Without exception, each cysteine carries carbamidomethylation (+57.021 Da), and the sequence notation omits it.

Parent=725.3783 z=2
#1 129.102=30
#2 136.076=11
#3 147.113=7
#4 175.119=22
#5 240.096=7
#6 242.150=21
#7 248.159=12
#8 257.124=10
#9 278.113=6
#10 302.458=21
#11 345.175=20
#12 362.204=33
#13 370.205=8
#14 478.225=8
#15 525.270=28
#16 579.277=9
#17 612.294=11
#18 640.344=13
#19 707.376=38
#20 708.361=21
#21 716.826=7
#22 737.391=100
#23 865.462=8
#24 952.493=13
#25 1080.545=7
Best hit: IQQQSQPPPPSSR
Assignment confidence: 0.99
Other contenders: n/a
Modified residues: none
Molecular formula: C61H100N20O21
Precursor error: +3.3 ppm
Explained intensity: 49%
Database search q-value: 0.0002
Measured neutral mass: 1448.742 Da
Order taken from the database: I1-Q2, P8-S12
Matched peaks:
- 175.119: y1
- 640.344: y6
- 737.391: y7
- 865.462: y8
- 952.493: y9
- 1080.545: y10
- 242.150: b2
- 370.205: b3
- 525.270: y5-H2O
- 257.124: QQ internal

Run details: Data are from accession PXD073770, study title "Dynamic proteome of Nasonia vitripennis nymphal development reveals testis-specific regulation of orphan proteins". Source species: Nasonia vitripennis. Peptides were produced with trypsin as the protease. Acquired on Q Exactive HF.